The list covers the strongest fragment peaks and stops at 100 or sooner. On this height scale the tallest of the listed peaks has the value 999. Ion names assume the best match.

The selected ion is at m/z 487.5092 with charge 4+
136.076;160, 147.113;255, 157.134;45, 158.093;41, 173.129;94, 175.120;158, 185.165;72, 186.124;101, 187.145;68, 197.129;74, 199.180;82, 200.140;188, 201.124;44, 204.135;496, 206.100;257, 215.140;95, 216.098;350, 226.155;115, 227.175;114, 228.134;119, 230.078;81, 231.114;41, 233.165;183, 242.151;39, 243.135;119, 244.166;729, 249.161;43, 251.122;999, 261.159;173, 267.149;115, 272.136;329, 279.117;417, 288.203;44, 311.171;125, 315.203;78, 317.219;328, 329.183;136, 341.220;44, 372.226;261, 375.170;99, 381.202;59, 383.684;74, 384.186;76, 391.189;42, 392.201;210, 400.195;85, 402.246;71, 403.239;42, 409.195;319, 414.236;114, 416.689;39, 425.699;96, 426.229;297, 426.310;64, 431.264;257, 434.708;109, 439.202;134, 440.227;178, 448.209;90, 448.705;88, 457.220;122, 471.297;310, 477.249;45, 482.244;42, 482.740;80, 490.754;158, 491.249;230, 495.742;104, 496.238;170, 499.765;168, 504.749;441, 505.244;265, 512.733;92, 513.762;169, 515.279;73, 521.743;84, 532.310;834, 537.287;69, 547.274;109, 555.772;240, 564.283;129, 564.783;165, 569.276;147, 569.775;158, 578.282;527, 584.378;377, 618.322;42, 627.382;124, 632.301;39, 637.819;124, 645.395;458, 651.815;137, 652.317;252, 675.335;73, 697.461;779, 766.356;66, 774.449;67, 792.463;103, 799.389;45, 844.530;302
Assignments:
y1 +K	147.11
y2 +G	204.14
y3 +L	317.22
y4 +N	431.26
y5 +T	532.31
y6 +L	645.40
y7 +F	792.46
b2 +RD	272.14
b3 +H	409.20
b4 +K	537.29
b5 +D	652.32
b6 +N	766.36
b6++	383.68
b7++ +L	440.23
b8++ +E	504.75
b9++ +F	578.28
b10++ +F	651.82
y2-H2O	186.12
y4-NH3	414.24
y5-NH3	515.28
y6-H2O	627.38
y7-H2O	774.45
b3-H2O	391.19
b6-NH3++	375.17
b8-H2O++	495.74
b8-NH3++	496.24
b9-H2O++	569.28
a3	381.20
int LTN-H2O	311.17
int LTN	329.18
b9-H2O++ isotope	569.78
Best hit: RDHKDNLEFFLTNLGK
Conf.: 99%
Modifications: none; Calculated mass: 1946.0010 Da; Precursor error: +3.4 ppm; Intensity explained: 38%; Bonds covered: 14 of 15; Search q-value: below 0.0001; Neutral mass: 1946.008 Da; Order not shown by the fragments: R1-D2
Probable second peptide in the scan: MFLLVGAPK (2+), giving y2 244.17, b2 279.12, y3 315.20, y4 372.23, b3 392.20, y5 471.30, y6 584.38, y7 697.46, y8 844.53

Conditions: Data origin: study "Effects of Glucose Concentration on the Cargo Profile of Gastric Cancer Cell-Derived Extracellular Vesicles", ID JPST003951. Species of origin: Mus musculus. Conditions of this sample: strain: GAN-KP gastric cancer cells; material: extracellular vesicles from conditioned medium. Digestion of the proteins employed trypsin. Spectra from Q Exactive.